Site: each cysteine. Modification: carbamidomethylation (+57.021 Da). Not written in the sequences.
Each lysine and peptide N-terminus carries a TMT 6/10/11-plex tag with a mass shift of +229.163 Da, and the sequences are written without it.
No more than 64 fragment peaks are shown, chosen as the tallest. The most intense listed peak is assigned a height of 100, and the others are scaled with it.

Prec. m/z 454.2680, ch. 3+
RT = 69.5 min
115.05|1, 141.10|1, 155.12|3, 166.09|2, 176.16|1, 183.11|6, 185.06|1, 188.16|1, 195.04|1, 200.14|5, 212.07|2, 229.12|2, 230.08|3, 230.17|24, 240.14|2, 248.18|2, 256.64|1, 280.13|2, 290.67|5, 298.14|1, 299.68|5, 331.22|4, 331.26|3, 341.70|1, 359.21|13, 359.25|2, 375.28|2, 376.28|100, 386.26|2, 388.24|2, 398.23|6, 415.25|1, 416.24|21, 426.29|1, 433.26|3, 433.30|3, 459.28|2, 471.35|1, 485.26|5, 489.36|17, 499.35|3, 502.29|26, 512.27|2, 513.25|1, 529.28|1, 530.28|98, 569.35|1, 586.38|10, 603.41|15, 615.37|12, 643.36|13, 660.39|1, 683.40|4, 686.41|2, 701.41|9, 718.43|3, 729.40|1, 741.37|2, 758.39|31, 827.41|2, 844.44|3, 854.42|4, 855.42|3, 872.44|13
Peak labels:
  376.28 y1+
  489.36 y2+
  603.41 y3+
  718.43 y4+
  359.21 b1+
  416.24 b2+
  530.28 b3+
  643.36 b4+
  758.39 b5+
  872.44 b6+
  359.25 y1-NH3+
  471.35 y2-H2O+
  586.38 y3-NH3+
  701.41 y4-NH3+
  398.23 b2-H2O+
  512.27 b3-H2O+
  513.25 b3-NH3+
  741.37 b5-NH3+
  854.42 b6-H2O+
  855.42 b6-NH3+
  331.22 a1+
  388.24 a2+
  502.29 a3+
  615.37 a4+
  844.44 a6+
  229.12 int(LD)
  230.08 int(DN)
  230.17 cleaved tag
Candidates:
  EGNLDNIK (99%)
Chemical formula: C53[13C]8H103N13[15N]2O19; Share of listed intensity explained: 84%; Bonds covered: 7 of 7; Organism: Desulfitobacterium hafniense; Stretches of unproven order: none

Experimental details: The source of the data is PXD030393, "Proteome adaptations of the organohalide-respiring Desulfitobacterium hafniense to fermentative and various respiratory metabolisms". The sample comes from Desulfitobacterium hafniense DCB-2. Experimental condition: strain: DCB-2; material: cells; extract: OFF-Gel peptide fraction; fraction: 01. The peptides come from proteins digested with trypsin. Tandem mass spectra were obtained on Orbitrap Fusion Lumos by means of HCD fragmentation.